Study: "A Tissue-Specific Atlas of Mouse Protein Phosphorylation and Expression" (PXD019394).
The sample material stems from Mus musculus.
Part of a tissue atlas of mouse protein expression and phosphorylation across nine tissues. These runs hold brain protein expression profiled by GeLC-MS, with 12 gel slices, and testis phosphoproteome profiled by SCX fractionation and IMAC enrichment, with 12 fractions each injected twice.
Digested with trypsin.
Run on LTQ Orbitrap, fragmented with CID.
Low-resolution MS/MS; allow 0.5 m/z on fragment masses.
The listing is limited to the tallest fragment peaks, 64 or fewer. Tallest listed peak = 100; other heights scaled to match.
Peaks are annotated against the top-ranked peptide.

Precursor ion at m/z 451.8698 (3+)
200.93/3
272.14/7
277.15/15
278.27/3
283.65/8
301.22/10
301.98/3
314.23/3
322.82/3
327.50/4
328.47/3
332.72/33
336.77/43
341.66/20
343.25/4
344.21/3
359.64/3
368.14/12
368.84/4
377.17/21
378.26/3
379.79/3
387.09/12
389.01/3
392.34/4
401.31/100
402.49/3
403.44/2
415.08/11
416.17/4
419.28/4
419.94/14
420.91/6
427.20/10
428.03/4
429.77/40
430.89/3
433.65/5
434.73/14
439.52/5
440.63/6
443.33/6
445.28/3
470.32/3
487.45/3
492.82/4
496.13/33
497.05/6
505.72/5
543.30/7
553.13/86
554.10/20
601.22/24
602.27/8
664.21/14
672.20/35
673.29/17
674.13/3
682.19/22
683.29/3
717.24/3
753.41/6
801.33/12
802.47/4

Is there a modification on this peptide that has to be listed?
Yes, modified as follows: phosphorylation on S10.

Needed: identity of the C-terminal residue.
Residue: arginine (R).

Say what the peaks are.
y2: 272.14
y4: 496.13
y5: 553.13
y5(2+): 277.15
y6: 682.19
y6(2+): 341.66
y7(2+): 377.17
y9(2+): 505.72
b4: 415.08
b5: 601.22
b5(2+): 301.22
b6: 672.20
b6(2+): 336.77
b7: 801.33
b7(2+): 401.31
b8(2+): 429.77
y6-H2O: 664.21
y6-H2O(2+): 332.72
y7-H2O(2+): 368.14
b10-H3PO4(2+): 492.82
b4 M+1: 416.17
y4 M+1: 497.05
y5 M+1: 554.10
b5 M+1: 602.27
b6 M+1: 673.29
y6 M+1: 683.29
b7 M+1: 802.47

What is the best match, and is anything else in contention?
KSQAWAEGGS[+79.9663]PR, almost certain

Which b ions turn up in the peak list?
b4, b5, b6, b7 and b8.

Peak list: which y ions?
y2, y4, y5, y6, y7 and y9.

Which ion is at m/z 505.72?
At m/z 505.72 the ion is y9(2+), which denotes the last 9 residues (AWAEGGSPR), charge 2+.